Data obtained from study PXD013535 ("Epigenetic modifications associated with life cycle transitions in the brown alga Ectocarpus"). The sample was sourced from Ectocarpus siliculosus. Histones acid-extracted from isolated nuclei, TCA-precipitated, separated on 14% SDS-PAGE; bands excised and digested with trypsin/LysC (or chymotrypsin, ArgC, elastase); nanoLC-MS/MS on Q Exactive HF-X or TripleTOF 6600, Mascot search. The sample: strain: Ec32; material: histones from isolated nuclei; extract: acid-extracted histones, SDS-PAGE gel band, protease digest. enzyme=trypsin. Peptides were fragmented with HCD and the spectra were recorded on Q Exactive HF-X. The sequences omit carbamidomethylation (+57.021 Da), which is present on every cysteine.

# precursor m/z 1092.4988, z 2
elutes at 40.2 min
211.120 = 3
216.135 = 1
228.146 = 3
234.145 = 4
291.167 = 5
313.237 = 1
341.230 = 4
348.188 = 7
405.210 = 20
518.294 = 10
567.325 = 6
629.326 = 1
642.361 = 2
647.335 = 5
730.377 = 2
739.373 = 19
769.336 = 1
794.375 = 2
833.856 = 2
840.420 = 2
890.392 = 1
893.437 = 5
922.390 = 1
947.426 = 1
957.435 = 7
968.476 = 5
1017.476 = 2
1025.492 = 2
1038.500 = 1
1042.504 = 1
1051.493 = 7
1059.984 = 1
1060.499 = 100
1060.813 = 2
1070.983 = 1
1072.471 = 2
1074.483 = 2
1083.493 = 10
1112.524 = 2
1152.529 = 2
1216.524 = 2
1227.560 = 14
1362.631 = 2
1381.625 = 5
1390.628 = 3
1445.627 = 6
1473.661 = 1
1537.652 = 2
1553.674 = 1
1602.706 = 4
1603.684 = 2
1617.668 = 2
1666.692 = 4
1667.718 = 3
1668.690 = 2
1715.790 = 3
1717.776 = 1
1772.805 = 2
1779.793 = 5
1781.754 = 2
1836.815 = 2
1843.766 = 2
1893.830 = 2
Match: ARLPEGDTQGSDYM[Oxidation]ELGGGSK, confident
Modified residues: oxidation on M14
Backbone bonds with an ion: 16 of 20
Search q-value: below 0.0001
From protein: peptidylprolyl isomerase (Esi_0176_0065, D8LGT5)
Protein's organism: Ectocarpus siliculosus
Assigned peaks: p-CH4SO++ at 1060.50, y5 at 405.21, b7 at 739.37, b12 at 1227.56, y6 at 518.29, p-H2O++ at 1083.49, y9 at 957.44, y4 at 348.19, y14 at 1445.63, b5 at 567.33, y7 at 647.34, y9-CH4SO at 893.44, b16 at 1779.79, y14-CH4SO at 1381.63, y3 at 291.17, b9 at 968.48, b15 at 1666.69, b3 at 341.23, b15-CH4SO at 1602.71, y2 at 234.15, b2-NH3 at 211.12, b13 at 1390.63, b2 at 228.15, b16-CH4SO at 1715.79, b10 at 1025.49, a13 at 1362.63, y8-CH4SO at 730.38, b11 at 1112.52, y8 at 794.38, y12 at 1216.52, y16 at 1617.67, b17 at 1836.82, b14 at 1537.65, y18 at 1843.77, b8 at 840.42, b15++ at 833.86, b18 at 1893.83, b17-CH4SO at 1772.81, y10 at 1072.47, y16-CH4SO at 1553.67, a3 at 313.24, y18++ at 922.39, b14-CH4SO at 1473.66, y2-H2O at 216.14, b16++ at 890.39, b18++ at 947.43, y7-H2O at 629.33, b14++ at 769.34